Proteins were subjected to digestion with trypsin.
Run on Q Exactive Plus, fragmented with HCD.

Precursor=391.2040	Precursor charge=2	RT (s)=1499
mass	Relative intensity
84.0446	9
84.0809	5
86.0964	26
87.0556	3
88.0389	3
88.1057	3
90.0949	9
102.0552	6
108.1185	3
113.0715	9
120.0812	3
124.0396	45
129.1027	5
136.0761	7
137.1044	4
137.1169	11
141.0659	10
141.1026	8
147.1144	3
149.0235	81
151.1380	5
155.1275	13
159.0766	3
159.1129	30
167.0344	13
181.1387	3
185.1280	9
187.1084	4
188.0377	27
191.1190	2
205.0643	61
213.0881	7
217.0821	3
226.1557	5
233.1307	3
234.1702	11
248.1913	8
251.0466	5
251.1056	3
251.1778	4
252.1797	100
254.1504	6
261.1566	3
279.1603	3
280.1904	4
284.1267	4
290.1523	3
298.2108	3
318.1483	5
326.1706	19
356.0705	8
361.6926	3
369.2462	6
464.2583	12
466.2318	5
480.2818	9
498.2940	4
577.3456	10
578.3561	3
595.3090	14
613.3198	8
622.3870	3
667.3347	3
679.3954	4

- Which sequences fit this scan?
  GM(ox)LPDPK(+8) 98%

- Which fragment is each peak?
  86.0964 (immonium L/I) | 88.0389 (immonium D) | 137.1169 (y1-H2O) | 141.0659 (b2-CH4SO) | 155.1275 (y1) | 205.0643 (b2) | 234.1702 (y2-H2O) | 252.1797 (y2) | 254.1504 (b3-CH4SO) | 290.1523 (a3) | 318.1483 (b3) | 326.1706 (LPD internal) | 464.2583 (y4) | 466.2318 (b5-CH4SO) | 577.3456 (y5)

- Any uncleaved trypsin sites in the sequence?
  The peptide contains none.

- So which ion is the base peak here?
  That's y2 at m/z 252.1797, in other words the last 2 residues (PK), charge 1+.

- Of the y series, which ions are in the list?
  y1, y2, y4 and y5.